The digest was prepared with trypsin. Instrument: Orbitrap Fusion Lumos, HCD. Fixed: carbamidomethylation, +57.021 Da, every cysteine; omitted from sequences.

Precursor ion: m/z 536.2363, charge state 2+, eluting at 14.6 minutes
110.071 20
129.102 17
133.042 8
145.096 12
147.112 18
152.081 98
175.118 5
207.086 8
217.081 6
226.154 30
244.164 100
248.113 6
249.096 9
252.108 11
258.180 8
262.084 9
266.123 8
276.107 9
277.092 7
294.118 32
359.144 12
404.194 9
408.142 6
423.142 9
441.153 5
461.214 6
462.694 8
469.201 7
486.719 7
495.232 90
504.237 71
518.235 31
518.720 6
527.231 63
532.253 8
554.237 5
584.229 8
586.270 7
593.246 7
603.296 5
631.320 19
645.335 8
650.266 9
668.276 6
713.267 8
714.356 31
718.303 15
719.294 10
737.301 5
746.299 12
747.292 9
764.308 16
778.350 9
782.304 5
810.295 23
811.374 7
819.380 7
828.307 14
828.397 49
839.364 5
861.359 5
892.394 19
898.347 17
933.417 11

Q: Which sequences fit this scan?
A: (+42.01)-HNM(+15.99)LGGCPK (0.90)

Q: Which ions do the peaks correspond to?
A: H immonium (110.071), y1-18 (129.102), C(cam) immonium (133.042), y1 (147.112), a1 (152.081), y2-18 (226.154), y2 (244.164), internal NM(+15.99) (262.084), a2 (266.123), b2-18 (276.107), b2-17 (277.092), b2 (294.118), y3 (404.194), b3-18 (423.142), b3 (441.153), y4 (461.214), parent-64^2+ (504.237), y5 (518.235), parent-18^2+ (527.231), b4 (554.237), b5-18 (593.246), y6 (631.320), b6-18 (650.266), b6 (668.276), y7-64 (714.356), b7-64 (764.308), y7 (778.350), b7-18 (810.295), b7 (828.307), y8-64 (828.397), b8-64 (861.359), y8 (892.394)

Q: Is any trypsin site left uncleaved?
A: None present.

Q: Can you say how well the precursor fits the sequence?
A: From the calculated m/z, 536.2391, an error of -5.3 ppm follows.

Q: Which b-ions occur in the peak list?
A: b2, b3, b4, b6 and b7.

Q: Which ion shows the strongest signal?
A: The ion y2 gives the peak at m/z 244.164; it corresponds to the last 2 residues (PK), charge 1+.